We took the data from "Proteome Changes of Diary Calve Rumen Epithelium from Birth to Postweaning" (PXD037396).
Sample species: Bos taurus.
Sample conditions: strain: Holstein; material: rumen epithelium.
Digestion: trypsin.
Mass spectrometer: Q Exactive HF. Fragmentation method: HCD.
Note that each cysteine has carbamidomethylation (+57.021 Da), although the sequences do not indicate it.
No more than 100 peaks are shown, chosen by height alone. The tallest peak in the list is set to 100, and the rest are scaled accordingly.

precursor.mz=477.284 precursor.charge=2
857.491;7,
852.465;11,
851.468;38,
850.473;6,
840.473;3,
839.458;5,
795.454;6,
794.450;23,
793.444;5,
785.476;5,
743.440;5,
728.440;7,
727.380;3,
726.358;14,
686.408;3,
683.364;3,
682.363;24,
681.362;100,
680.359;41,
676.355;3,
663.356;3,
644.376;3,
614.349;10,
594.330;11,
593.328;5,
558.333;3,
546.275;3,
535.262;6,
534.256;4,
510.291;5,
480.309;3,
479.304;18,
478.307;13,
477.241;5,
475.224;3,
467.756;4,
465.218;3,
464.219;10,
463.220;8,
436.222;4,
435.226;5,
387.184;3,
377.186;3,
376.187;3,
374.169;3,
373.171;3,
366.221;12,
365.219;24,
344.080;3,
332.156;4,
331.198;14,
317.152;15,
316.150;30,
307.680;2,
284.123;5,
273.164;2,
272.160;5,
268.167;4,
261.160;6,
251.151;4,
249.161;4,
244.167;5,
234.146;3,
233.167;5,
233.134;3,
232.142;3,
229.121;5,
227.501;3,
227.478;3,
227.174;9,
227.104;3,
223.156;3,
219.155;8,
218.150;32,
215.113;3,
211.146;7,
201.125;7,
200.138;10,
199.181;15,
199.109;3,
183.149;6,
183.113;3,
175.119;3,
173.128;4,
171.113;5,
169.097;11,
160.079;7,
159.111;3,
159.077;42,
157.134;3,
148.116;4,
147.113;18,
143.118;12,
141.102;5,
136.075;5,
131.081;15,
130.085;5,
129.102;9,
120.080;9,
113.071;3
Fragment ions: 147.11 -> y1 +K; 234.15 -> y2 +S; 331.20 -> y3 +P; 686.41 -> y6 +LEI; 785.48 -> y7 +V; 169.10 -> b2 +PA; 268.17 -> b3 +V; 510.29 -> b5 +LE; 129.10 -> y1-H2O; 130.09 -> y1-NH3; 141.10 -> a2; 148.12 -> y1 isotope
Matches:
1. PAVLEIPSK (90%)
Monoisotopic mass: 952.5593 Da
Share of listed intensity explained: 10%
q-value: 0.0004
Termini: one end was not made by the enzyme
Order not shown by the fragments: P1-A2, L4-E5